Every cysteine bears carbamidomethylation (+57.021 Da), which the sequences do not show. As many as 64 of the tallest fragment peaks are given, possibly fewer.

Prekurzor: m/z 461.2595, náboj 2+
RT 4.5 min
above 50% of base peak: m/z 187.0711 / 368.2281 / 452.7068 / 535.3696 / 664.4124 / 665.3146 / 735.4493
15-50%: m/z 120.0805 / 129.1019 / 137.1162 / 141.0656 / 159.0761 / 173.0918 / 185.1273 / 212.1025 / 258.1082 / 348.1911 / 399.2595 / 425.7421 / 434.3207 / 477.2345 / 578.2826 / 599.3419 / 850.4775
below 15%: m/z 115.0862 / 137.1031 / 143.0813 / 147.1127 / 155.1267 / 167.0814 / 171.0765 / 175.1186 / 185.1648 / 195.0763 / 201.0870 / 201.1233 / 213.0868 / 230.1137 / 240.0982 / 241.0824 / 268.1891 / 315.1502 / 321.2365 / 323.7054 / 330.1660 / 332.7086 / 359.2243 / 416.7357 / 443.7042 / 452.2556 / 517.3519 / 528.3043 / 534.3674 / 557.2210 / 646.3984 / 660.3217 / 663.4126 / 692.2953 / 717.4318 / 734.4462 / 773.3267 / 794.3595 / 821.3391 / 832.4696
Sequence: ADAETLR(+10.01)K(+8.01), very high
Elemental formula: C25[13C]12H66N6[15N]6O14
Theoretical neutral mass: 920.5046 Da
Share of listed intensity explained: 55%
Cleavages seen: 7 of 7
Stretches of unproven order: none
Peak labels: 137.12: y1-H2O, 155.13: y1, 159.08: a2, 173.09: int. AE-CO, 187.07: b2, 201.09: int. AE, 230.11: a3, 240.10: b3-H2O, 258.11: b3, 268.19: y4(2+), 321.24: y2, 323.71: y5-H2O(2+), 332.71: y5(2+), 359.22: y6-H2O(2+), 368.23: y6(2+), 416.74: y7-H2O(2+), 425.74: y7(2+), 434.32: y3, 452.26: precursor-H2O(2+), 535.37: y4, 646.40: y5-H2O, 664.41: y5, 717.43: y6-H2O, 735.45: y6, 832.47: y7-H2O, 850.48: y7

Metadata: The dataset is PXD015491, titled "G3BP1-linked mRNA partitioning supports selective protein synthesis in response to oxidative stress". Organism of origin: Homo sapiens. The study asks how the stress granule nucleator G3BP1 partitions mRNAs and proteins under arsenite-induced oxidative stress in prostate cancer PC-3 cells. For proteomics, APEX proximity labelling compared heavy SILAC cells expressing APEX-G3BP1 with light SILAC cells expressing empty APEX vector, with or without arsenite. Biotinylated proteins were pulled down with streptavidin and the light and heavy samples were mixed per run. Conditions of this sample: strain: PC-3; material: cells; extract: streptavidin pull-down of APEX-biotinylated proteins; silac mix: light empty-vector APEX control and heavy APEX-G3BP1. For digestion, trypsin was used. The peptide ions were fragmented by HCD; the mass spectrometer was Orbitrap Fusion Lumos.